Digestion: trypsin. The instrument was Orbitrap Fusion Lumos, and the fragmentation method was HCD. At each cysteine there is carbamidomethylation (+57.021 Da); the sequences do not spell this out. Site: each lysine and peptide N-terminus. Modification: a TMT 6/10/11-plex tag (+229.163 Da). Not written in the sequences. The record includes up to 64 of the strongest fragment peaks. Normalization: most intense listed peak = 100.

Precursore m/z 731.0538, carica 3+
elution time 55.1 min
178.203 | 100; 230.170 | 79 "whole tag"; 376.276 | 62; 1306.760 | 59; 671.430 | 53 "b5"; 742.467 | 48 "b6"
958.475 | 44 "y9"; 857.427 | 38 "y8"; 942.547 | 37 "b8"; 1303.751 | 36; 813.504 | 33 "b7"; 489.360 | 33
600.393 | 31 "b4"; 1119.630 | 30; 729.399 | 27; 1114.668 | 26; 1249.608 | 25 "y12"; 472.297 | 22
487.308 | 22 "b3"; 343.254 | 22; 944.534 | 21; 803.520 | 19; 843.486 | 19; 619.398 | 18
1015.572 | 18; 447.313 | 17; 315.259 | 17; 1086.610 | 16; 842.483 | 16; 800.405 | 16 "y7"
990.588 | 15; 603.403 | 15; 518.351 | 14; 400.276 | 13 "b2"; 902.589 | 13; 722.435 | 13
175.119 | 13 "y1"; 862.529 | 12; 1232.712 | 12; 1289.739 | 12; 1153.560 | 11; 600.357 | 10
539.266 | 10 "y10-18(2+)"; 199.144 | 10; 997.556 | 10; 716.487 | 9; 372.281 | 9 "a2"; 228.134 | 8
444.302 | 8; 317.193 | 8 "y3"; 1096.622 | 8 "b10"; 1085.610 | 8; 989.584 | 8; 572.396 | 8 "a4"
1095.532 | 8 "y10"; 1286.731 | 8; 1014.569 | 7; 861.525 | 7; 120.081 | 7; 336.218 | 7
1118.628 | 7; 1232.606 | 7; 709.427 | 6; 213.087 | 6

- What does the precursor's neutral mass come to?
  2190.140 Da, calculated as (m/z − 1.00728) × 3.

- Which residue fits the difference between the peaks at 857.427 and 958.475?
  The two peaks differ by 101.048; this matches threonine (T), residue mass 101.048.

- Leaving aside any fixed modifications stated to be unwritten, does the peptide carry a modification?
  None.

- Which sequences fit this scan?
  GISIAAAEPGHTGPAWEAAR (prob. 98%)
Apparently also in the isolation window: IEQELTAAK [z=2] - 376.276 (y1), 447.313 (y2), 472.297 (b2), 518.351 (y3), 600.357 (b3), 619.398 (y4), 729.399 (b4), 842.483 (b5), 861.525 (y6), 989.584 (y7), 1014.569 (b7), 1085.610 (b8), 1118.628 (y8)